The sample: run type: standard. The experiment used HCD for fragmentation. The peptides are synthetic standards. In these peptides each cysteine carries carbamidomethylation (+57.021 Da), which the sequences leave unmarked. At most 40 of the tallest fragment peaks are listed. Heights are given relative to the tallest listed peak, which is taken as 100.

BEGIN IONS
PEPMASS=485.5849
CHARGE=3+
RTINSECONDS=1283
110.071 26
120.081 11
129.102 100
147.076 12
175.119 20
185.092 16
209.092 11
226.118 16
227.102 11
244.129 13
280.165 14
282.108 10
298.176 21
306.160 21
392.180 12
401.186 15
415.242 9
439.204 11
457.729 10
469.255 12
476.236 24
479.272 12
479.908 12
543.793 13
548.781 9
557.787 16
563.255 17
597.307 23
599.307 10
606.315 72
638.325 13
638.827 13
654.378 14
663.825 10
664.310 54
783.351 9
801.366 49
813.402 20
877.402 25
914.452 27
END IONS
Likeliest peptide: KDPSILHTQEMR (99%)
Modifications: none; Theoretical neutral mass: 1453.7347 Da; Backbone bonds with an ion: 9 of 11; Precursor neutral mass: 1453.733 Da
Labelled peaks: y10(2+) 606.315; y5 664.310; y6 801.366; y7 914.452; H immonium 110.071; y10-H2O(2+) 597.307; internal-PSI 298.176; y2 306.160; y1 175.119; y4 563.255; y9(2+) 557.787; b2-H2O 226.118; internal-PS 185.092; y6(2+) 401.186; b6 654.378; internal-PSI-H2O 280.165; b2 244.129; precursor-NH3(3+) 479.908; y6-H2O(2+) 392.180; b2-NH3 227.102; y7(2+) 457.729; y11(2+) 663.825; y6-H2O 783.351; y9-H2O(2+) 548.781